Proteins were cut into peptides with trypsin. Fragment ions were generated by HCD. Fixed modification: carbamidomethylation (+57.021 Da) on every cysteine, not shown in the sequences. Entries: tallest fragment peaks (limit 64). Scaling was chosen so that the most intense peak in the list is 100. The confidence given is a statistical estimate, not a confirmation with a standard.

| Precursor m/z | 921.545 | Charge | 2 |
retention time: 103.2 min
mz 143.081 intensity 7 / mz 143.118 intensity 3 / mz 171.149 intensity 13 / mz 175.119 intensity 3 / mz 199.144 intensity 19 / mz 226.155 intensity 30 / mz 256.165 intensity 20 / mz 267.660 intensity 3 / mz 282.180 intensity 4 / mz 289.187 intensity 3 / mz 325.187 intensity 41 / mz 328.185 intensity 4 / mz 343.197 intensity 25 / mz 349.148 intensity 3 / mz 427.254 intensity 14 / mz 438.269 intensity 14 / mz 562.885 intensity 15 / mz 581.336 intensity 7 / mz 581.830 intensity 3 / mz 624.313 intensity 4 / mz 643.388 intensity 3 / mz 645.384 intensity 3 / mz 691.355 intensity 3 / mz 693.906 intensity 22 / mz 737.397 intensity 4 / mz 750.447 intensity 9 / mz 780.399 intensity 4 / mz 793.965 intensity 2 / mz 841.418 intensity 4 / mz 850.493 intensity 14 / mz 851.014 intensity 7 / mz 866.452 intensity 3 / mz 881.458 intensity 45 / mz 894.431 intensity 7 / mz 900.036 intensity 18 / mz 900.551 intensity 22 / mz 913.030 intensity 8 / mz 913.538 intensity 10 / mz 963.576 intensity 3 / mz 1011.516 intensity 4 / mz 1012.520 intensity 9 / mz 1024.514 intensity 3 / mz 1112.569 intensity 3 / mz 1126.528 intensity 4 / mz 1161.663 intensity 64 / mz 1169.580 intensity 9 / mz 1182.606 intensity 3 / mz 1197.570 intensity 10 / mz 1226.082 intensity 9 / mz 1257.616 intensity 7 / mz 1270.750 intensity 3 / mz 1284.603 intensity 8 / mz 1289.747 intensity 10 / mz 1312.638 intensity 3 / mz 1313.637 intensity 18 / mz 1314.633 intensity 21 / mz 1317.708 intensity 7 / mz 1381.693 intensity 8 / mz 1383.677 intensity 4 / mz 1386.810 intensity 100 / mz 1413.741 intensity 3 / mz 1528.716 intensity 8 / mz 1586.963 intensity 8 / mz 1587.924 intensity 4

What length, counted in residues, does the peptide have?
Peptide length = 16 residues.

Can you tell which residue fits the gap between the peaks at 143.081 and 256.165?
Measured gap 113.084 versus residue mass 113.084: a match to leucine or isoleucine (L/I).

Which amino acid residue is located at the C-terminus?
R, that is, arginine.

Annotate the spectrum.
175.12 y1 +R, 624.31 y5, 737.40 y6 +L, 1161.66 y10, 581.34 y10^2, 1289.75 y11 +K, 645.38 y11^2, 1386.81 y12 +P, 693.91 y12^2, 750.45 y13^2 +L, 793.97 y14^2 +S, 143.08 b1 +(+43.01)-V, 256.17 b2 +L, 343.20 b3 +S, 325.19 b3-18, 438.27 b4-18, 913.03 prec-17^2, 226.16 internal PK, 913.54 prec-17^2 isotope

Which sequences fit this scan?
(+43.01)-VLSLPKPTIILSAYQR
How sure: 0.99
Alternative assignments: none in contention

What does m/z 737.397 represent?
The annotation at m/z 737.397 is y6, which stands for the last 6 residues (LSAYQR), charge 1+.

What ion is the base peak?
The ion at m/z 1386.810 is y12, corresponding to the last 12 residues (PKPTIILSAYQR), charge 1+.

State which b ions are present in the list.
b1, b2 and b3.